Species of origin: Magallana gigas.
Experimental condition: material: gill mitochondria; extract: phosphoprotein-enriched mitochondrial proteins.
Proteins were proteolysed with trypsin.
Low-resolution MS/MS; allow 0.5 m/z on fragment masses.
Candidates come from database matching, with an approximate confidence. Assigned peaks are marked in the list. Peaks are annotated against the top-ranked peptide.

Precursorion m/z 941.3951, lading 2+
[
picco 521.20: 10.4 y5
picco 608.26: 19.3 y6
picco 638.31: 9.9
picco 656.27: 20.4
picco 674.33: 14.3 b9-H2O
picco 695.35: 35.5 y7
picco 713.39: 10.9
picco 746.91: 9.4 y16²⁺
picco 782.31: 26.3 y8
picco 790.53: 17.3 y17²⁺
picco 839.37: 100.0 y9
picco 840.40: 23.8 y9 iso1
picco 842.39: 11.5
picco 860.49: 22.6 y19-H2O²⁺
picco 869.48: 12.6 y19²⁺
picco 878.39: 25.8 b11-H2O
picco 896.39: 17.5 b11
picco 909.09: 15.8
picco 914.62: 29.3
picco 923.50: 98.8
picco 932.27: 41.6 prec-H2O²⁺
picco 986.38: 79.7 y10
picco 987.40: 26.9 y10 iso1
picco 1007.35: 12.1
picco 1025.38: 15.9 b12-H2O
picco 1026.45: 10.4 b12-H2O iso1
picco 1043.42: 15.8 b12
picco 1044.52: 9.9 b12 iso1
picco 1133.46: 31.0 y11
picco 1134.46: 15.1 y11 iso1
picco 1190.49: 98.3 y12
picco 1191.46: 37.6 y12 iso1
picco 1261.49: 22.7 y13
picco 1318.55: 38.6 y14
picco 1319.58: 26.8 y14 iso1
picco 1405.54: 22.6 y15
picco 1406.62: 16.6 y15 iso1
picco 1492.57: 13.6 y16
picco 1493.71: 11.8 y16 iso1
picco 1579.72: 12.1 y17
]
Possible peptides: {"GSSASSSGAGFFGSSSSDSGR": "99%"}
Elemental formula: C74H112N24O34
Error: -0.9 ppm
Explained intensity: 81%
Bonds covered: 14 of 20
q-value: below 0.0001
Protein match: Protein kinase domain-containing protein (A0A8W8K1H9)
Residues: 71-91
Protein's organism: Magallana gigas